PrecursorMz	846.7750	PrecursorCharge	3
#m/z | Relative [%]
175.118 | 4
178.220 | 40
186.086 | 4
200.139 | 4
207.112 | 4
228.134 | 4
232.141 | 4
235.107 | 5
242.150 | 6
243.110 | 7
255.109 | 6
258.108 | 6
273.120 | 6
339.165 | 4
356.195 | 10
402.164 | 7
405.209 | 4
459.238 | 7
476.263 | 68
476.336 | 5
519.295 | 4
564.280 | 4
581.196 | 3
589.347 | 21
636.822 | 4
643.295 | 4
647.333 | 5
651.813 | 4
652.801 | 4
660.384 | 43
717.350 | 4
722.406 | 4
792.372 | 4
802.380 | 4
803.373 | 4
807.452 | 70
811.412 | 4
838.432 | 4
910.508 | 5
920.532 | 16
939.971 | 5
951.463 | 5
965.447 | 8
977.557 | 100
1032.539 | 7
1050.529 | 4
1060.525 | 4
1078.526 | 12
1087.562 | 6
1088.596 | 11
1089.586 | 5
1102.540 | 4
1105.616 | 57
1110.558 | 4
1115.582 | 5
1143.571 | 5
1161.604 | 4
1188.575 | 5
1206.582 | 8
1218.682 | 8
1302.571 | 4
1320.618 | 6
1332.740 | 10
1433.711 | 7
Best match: GSQEGTK[GG]YIQNLQGLFALPFGR - almost certain, 99%
PTMs: a diglycine remnant of ubiquitin on K7
Molecular formula: C114H176N32O34
Calculated monoisotopic mass: 2537.3027 Da
Mass error: +0.2 ppm
Explained intensity: 78%
Bonds covered: 16 of 21
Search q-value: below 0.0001
Source protein: E3 ubiquitin-protein ligase TRIP12 (TRIP12, Q14669)
Residues: 1662-1683
Residues the ladder does not order: G1-Q3, G5-K7, P19-F20
Labelled peaks: 175.118 = y1, 186.086 = internal QG, 200.139 = internal NL-CO, 228.134 = internal NL, 232.141 = y2, 242.150 = internal IQ, 243.110 = internal QN, 255.109 = b3-H2O, 258.108 = internal QE, 273.120 = b3, 356.195 = internal IQN, 402.164 = b4, 459.238 = y4-NH3, 476.263 = y4, 519.295 = internal K[GG]YI, 564.280 = internal GTK[GG]Y, 589.347 = y5, 651.813 = b11-H2O(2+), 660.384 = y6, 717.350 = b12(2+), 802.380 = b7, 807.452 = y7, 920.532 = y8, 939.971 = b16(2+), 965.447 = b8, 977.557 = y9, 1050.529 = a9, 1060.525 = b9-H2O, 1078.526 = b9, 1088.596 = y10-NH3, 1105.616 = y10, 1188.575 = b10-H2O, 1206.582 = b10, 1218.682 = y11, 1320.618 = b11, 1332.740 = y12, 1433.711 = b12

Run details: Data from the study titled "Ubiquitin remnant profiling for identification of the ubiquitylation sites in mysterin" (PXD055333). Species sampled: Homo sapiens. The sample: strain: HEK293T; material: cells; genotype: mysterin RING finger mutant (H4014N) overexpression; extract: K-ε-GG ubiquitin remnant peptide enrichment. Protease for the digest: trypsin. The peptide ions were fragmented by HCD; the mass spectrometer was Orbitrap Fusion Lumos.